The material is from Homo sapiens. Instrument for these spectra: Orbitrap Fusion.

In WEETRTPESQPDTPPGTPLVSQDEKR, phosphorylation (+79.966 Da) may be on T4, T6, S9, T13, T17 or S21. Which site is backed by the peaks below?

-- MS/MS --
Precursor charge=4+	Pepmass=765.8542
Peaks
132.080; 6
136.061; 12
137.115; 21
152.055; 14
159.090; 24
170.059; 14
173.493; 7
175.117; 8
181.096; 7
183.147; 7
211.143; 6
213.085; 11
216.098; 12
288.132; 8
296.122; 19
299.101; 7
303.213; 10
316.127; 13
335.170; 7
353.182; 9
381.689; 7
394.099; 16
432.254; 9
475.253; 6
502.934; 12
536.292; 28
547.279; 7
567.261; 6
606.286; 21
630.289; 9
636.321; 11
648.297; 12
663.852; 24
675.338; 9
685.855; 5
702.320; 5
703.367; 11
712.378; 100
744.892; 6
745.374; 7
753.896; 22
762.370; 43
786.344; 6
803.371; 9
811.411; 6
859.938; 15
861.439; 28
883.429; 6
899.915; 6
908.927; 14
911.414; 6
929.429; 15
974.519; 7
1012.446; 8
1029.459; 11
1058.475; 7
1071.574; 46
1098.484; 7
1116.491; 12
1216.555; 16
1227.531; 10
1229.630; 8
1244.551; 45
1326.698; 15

The modification is located at T13, i.e. WEETRTPESQPDT[+79.9663]PPGTPLVSQDEKR. Checked against y16+++ at 606.286, y16++ at 908.927 and b10+ at 1244.551: T13 fits, no fit for S9. Modification at T13 explains y12++ at 663.852, y13++ at 712.378 and y12+ at 1326.698; modification at T17 does not. Compatible with y16+++ at 606.286, y16++ at 908.927 and b10+ at 1244.551: T13. Not compatible: T6.

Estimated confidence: 0.99
Fragment assignments:
m/z 175.117: y1+
m/z 303.213: y2+
m/z 432.254: y3+
m/z 547.279: y4+
m/z 675.338: y5+
m/z 762.370: y6+
m/z 381.689: y6++
m/z 861.439: y7+
m/z 974.519: y8+
m/z 1071.574: y9+
m/z 536.292: y9++
m/z 1229.630: y11+
m/z 1326.698: y12+
m/z 663.852: y12++
m/z 712.378: y13++
m/z 475.253: y13+++
m/z 908.927: y16++
m/z 606.286: y16+++
m/z 316.127: b2+
m/z 702.320: b5+
m/z 803.371: b6+
m/z 1029.459: b8+
m/z 1116.491: b9+
m/z 1244.551: b10+
m/z 703.367: y13-H2O++
m/z 753.896: y14-H3PO4++
m/z 811.411: y15-H3PO4++
m/z 859.938: y16-H3PO4++
m/z 899.915: y16-H2O++
m/z 786.344: b6-NH3+
m/z 1098.484: b9-H2O+
m/z 1227.531: b10-NH3+
m/z 288.132: a2+
m/z 1216.555: a10+
m/z 183.147: internal PL-CO
m/z 211.143: internal PL
m/z 213.085: internal PD
m/z 216.098: internal SQ
m/z 353.182: internal PPGT
m/z 394.099: internal PDT[+79.9663]
m/z 159.090: imm. W